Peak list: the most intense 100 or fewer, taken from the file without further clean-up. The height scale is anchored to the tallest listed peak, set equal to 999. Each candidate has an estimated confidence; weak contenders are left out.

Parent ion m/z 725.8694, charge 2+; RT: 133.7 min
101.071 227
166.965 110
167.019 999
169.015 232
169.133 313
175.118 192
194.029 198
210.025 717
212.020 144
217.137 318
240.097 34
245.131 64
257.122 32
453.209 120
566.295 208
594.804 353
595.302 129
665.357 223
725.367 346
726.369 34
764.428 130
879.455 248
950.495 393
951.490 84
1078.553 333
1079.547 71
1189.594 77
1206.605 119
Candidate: LMQQADVVLYDR, confident, 99%
Modified residues: none | Precursor error: -3.0 ppm | Intensity explained: 51% | Cleavages seen: 9 of 11 | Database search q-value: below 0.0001 | Measured neutral mass: 1449.724 Da | Stretches of unproven order: L1-M2, Y10-D11
Identified fragments: 175.118: y1 +R, 453.209: y3 +YD, 566.295: y4 +L, 665.357: y5 +V, 764.428: y6 +V, 879.455: y7 +D, 950.495: y8 +A, 1078.553: y9 +Q, 1206.605: y10 +Q, 245.131: b2 +LM, 1189.594: y10-NH3, 594.804: y10-H2O^2+, 217.137: a2, 257.122: internal-QQ, 101.071: imm Q, 595.302: y10-H2O^2+ 13C, 951.490: y8 13C, 1079.547: y9 13C

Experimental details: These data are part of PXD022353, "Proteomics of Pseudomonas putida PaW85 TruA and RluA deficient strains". The sample under study is from Pseudomonas putida KT2440. Sample conditions: strain: PaW85 (KT2440 isogenic); material: whole cells; genotype: rluA deletion; medium: M9 glucose + casamino acids; time: mid-log phase. Protein digestion was performed with trypsin. Instrument: LTQ Orbitrap XL.